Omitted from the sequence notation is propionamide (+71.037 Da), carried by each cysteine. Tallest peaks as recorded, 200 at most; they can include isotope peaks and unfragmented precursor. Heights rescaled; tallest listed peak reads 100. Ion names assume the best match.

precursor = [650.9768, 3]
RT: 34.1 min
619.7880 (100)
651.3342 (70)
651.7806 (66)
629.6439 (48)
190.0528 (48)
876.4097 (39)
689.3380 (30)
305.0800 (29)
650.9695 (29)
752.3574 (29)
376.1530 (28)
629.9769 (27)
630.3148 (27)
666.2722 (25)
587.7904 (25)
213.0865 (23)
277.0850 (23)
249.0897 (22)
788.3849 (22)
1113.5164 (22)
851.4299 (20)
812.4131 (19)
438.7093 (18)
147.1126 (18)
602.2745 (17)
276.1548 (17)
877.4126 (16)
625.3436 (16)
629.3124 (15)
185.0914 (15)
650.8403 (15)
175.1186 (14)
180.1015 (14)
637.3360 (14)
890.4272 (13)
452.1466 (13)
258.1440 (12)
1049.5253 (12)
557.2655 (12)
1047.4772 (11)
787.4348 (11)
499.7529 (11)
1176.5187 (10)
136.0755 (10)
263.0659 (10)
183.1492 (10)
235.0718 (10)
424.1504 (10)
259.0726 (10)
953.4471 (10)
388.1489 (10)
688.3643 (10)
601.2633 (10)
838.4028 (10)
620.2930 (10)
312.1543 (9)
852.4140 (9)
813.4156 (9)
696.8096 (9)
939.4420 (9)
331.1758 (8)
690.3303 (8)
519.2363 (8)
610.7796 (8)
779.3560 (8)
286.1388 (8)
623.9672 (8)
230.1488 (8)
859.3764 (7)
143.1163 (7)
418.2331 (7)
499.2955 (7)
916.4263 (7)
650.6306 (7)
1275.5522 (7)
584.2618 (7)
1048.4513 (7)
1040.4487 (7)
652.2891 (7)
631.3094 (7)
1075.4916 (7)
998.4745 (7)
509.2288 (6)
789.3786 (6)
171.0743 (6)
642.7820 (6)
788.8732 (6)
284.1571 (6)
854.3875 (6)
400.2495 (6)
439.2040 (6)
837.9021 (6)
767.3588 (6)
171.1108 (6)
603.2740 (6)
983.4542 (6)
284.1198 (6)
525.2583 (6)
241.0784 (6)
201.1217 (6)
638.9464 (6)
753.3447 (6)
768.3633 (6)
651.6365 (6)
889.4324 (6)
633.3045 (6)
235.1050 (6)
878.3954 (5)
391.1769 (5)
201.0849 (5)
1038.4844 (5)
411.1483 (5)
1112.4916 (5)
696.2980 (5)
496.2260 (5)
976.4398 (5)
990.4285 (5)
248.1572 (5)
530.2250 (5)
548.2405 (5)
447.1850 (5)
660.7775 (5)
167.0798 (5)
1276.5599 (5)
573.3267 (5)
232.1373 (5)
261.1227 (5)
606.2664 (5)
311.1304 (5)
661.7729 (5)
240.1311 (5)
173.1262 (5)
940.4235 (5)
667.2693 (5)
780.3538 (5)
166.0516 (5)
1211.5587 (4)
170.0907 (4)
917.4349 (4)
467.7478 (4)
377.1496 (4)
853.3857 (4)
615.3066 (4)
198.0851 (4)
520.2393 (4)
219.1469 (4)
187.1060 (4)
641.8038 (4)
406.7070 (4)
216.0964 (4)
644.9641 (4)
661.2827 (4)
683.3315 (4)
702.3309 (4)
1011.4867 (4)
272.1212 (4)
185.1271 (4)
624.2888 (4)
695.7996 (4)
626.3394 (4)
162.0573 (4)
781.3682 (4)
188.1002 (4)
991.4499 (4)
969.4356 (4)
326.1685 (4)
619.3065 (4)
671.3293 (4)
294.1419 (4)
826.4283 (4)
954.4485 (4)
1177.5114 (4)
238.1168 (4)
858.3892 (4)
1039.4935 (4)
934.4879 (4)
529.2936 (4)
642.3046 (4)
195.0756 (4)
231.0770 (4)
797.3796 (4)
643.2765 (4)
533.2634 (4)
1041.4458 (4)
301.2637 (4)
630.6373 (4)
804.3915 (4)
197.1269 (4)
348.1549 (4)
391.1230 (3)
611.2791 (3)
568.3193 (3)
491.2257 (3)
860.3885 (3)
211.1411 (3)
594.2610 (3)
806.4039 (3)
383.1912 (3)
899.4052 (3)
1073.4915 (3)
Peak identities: y1 +K (147.1126) | y2 +E (276.1548) | y3 +D (391.1769) | y4 +Q (519.2363) | y5 +M[+15.9949] (666.2722) | y6 +I (779.3560) | y7 +P (876.4097) | y7++ (438.7093) | y9 +GN (1047.4772) | y10 +E (1176.5187) | y14++ (788.3849) | b2 +M[+15.9949]E (277.0850) | b3 +V (376.1530) | b4 +A (447.1850) | b5 +T (548.2405) | y2-H2O (258.1440) | y5-CH4SO (602.2745) | y7-CH4SO (812.4131) | y7-NH3 (859.3764) | y7-CH4SO++ (406.7070) | b2-CH4SO (213.0865) | b2-H2O (259.0726) | b3-CH4SO (312.1543) | b4-CH4SO (383.1912) | b5-H2O (530.2250) | a2 (249.0897) | a3 (348.1549) | a5 (520.2393) | prec-CH4SO+++ (629.6439) | prec-H2O+++ (644.9641) | internal VEG (286.1388) | internal PIM[+15.9949]QD (601.2633) | y5-CH4SO isotope (603.2740) | prec-CH4SO+++ isotope (629.9769) | prec-CH4SO+++ 2nd isotope (630.3148) | y5 isotope (667.2693) | y6 isotope (780.3538) | y7-CH4SO isotope (813.4156) | y7 isotope (877.4126)
Matches:
- M[+15.9949]EVATKVEGNPIM[+15.9949]QDEK: very strong
Modified residues: oxidation on M1 and oxidation on M13
Monoisotopic mass: 1949.9074 Da
Error: +0.6 ppm
Intensity explained: 28%
Neutral mass: 1949.909 Da

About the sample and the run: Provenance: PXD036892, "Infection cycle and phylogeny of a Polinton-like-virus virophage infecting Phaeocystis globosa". Viral lysates: SDS lysis, SDS-PAGE and in-gel trypsin digestion, 60 min gradient. Cells: SDS lysis, bead beating and sonication, S-Trap in-solution trypsin digestion, 120 min gradient. Nano-LC-MS/MS on Q Exactive Plus or HF, positive mode, data-dependent HCD. Conditions of this sample: method: Q Exactive HF. Digestion enzyme: trypsin. Fragmentation technique: HCD.